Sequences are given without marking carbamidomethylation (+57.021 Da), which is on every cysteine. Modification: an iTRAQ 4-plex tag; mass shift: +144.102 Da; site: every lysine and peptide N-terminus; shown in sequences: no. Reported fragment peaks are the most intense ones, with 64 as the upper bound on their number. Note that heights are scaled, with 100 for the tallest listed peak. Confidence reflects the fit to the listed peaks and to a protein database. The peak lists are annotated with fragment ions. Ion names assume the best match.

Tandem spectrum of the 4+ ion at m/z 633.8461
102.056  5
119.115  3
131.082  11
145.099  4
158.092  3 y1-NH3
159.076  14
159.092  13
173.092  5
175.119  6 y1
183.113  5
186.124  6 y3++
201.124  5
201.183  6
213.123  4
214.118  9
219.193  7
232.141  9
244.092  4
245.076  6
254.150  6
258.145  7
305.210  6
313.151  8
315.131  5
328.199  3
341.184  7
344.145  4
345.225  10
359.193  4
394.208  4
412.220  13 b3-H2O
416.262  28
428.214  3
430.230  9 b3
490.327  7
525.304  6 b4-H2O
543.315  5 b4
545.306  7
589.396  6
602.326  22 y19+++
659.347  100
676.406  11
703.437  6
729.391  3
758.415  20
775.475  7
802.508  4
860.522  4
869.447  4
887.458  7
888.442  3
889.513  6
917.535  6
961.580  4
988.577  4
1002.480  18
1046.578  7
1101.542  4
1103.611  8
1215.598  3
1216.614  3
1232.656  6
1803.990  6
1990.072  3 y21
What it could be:
* MGPLQGDGGPALGGADVAPRLSPVR (confidence 0.60)

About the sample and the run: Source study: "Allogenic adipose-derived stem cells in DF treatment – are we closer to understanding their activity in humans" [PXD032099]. Species: Homo sapiens. Experimental condition: material: wound scraping; clinical group: neuropathic diabetic foot ulcer. Protease used: trypsin. Acquired on Q Exactive. The peak lists were processed by MaxQuant, which moves fragments of known charge to their 1+ m/z.